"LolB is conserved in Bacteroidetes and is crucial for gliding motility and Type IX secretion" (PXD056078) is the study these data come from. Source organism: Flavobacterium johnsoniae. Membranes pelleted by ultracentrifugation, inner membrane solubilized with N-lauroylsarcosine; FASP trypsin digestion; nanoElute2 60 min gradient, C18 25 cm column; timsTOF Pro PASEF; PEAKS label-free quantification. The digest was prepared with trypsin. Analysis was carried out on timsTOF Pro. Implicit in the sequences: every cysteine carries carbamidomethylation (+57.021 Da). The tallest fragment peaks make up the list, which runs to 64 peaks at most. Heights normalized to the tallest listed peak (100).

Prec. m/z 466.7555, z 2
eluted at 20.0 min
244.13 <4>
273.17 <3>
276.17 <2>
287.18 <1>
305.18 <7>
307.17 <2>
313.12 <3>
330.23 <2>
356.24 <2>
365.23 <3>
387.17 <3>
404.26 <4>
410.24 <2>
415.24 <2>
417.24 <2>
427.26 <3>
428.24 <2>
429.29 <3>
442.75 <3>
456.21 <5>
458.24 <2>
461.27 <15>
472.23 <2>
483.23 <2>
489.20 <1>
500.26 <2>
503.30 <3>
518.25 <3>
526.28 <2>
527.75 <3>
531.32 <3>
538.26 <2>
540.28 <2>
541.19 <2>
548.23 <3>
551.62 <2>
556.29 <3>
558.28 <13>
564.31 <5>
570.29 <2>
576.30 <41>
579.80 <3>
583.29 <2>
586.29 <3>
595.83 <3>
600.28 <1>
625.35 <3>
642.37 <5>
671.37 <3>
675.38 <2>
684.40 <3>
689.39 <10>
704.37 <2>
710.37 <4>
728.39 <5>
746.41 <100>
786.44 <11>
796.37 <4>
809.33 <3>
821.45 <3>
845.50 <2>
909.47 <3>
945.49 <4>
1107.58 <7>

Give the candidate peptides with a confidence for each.
SVGLN[Deamidated]GVGTK, probability 0.99

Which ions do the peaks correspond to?
y8: 746.41
y6: 576.30
y5: 461.27
y7: 689.39
y3: 305.18
y8-H2O: 728.39
b3: 244.13
y4: 404.26
y7-H2O: 671.37
precursor-NH3^2: 458.24
b5: 472.23

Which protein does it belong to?
DNA topoisomerase (ATP-hydrolyzing) (SAMN05444388_105218, A0A1M5P320), residues 109 to 118 (other genes whose proteins hold it: 1).

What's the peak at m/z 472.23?
The m/z 472.23 peak is b5, meaning the first 5 residues (SVGLN), charge 1+.

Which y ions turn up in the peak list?
y3, y4, y5, y6, y7 and y8.